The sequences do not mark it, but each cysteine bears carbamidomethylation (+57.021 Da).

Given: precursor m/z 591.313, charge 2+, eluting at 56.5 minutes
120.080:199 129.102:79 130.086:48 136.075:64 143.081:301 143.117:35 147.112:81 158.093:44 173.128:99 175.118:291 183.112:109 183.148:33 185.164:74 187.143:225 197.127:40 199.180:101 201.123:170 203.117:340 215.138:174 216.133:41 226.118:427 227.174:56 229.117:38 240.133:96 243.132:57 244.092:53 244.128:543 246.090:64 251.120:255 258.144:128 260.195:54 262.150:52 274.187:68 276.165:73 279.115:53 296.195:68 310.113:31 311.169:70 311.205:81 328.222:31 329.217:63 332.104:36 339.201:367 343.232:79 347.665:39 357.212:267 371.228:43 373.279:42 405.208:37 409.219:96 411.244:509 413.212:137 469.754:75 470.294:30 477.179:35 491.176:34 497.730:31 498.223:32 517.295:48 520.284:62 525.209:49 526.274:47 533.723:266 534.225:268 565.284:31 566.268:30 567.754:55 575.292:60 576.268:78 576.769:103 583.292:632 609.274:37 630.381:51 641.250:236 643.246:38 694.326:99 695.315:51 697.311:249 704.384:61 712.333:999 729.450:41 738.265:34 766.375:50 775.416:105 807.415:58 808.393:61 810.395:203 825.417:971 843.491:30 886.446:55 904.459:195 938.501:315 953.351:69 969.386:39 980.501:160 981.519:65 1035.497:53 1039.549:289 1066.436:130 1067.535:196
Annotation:
143.081,b1+
158.093,y1-NH3+
175.118,y1+
187.143,internal-TL-CO
197.127,internal-TL-H2O
199.180,internal-LL-CO
215.138,internal-TL
216.133,a2+
226.118,b2-H2O+
227.174,internal-LL
243.132,internal-LE
244.128,b2+
274.187,y2+
310.113,internal-GDH
328.222,internal-TLL
329.217,a3+
339.201,b3-H2O+
347.665,y6-H2O++
357.212,b3+
411.244,y3+
413.212,y7++
469.754,y8++
470.294,b4+
526.274,y4+
565.284,y5-H2O+
566.268,y5-NH3+
583.292,y5+
694.326,y6-H2O+
712.333,y6+
808.393,y7-NH3+
825.417,y7+
938.501,y8+
1039.549,y9+
Proposed peptide: [+43.0058]-VTLLEGDHVR
Confidence: near certain
Modifications: carbamylation on the N-terminus; Calculated monoisotopic mass: 1180.6200 Da; Taxon: Homo sapiens

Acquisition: Sample origin: Homo sapiens. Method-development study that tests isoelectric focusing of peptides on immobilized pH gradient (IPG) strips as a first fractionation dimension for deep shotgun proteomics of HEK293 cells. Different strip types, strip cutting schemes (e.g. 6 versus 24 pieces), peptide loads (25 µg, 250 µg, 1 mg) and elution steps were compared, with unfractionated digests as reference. Sample conditions: run type: fraction series; strain: HEK293; material: cells; dose: 1 mg peptide; fraction: 02. Enzyme: trypsin. Fragmentation used: HCD.